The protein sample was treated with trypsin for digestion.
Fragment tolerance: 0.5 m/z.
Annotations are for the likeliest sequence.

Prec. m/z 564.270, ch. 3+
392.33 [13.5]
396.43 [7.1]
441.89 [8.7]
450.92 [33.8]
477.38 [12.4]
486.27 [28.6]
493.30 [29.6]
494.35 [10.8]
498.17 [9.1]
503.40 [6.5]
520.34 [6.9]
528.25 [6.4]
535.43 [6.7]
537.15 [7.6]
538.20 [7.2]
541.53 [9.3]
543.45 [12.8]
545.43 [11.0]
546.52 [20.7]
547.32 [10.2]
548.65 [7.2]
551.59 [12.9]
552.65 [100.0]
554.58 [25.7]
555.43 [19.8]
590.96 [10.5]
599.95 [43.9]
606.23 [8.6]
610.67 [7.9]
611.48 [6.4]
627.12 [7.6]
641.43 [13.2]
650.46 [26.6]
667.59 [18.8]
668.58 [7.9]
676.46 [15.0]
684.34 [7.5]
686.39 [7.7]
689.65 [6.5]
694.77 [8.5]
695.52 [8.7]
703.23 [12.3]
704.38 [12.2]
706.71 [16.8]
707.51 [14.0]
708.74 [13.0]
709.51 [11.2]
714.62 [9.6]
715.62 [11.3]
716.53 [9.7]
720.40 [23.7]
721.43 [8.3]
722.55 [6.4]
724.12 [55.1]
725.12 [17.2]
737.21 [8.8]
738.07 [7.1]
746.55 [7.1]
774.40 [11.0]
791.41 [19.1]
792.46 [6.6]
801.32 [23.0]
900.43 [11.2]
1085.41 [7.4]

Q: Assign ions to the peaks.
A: 493.30 [y4]; 606.23 [y5]; 720.40 [y6]; 791.41 [y7]; 396.43 [y7++]; 503.40 [y9++]; 486.27 [b4]; 686.39 [b6]; 801.32 [b7]; 900.43 [b8]; 450.92 [b8++]; 1085.41 [b10]; 543.45 [b10++]; 599.95 [b11++]; 650.46 [b12++]; 774.40 [y7-NH3]; 441.89 [b8-H2O++]; 477.38 [b9-H2O++]; 590.96 [b11-H2O++]; 641.43 [b12-H2O++]; 392.33 [y3 or b7-H2O++]; 494.35 [y4 iso1]; 721.43 [y6 iso1]; 792.46 [y7 iso1]

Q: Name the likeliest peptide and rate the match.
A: QIDEAEDVANLTMNK (99%)

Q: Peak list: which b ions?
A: b4, b6, b7, b8, b10, b11 and b12.